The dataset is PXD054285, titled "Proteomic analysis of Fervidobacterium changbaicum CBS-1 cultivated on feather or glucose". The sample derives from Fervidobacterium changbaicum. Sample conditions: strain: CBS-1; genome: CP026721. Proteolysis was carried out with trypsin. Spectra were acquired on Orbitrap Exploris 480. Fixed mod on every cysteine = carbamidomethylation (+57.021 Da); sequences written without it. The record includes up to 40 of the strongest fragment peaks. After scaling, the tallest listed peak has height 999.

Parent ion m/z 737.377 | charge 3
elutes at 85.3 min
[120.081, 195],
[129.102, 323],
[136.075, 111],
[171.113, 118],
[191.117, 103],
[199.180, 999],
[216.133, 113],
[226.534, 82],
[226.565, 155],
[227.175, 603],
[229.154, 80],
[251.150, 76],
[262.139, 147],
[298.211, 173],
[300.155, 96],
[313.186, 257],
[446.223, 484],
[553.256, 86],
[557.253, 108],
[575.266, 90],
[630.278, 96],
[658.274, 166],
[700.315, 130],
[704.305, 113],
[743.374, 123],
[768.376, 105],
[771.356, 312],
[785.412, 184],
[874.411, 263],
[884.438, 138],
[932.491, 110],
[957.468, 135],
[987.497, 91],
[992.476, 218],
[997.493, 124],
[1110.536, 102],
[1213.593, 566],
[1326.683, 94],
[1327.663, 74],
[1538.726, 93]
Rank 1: LLAFCAAHLPEIGIEEPSKD 0.99
Modified residues: only the fixed ones
Elemental formula: C99H156N24O31S
Theoretical neutral mass: 2209.1089 Da
Backbone bonds with an ion: 10 of 19
Cleavage: one end was not made by the enzyme
Order not fixed by the main ion series: F4-H8, P10-E11, G13-I14, P17-S18, K19-D20
Ion assignments: 262.139 y2, 446.223 y4, 575.266 y5, 704.305 y6, 874.411 y8, 987.497 y9, 1213.593 y11, 1326.683 y12, 992.476 y18++, 227.175 b2, 298.211 b3, 884.438 b8, 557.253 y5-H2O, 199.180 a2, 171.113 int. IG, 216.133 int. SK, 251.150 int. HL, 300.155 int. EIG, 313.186 int. PSK, 120.081 imm(F)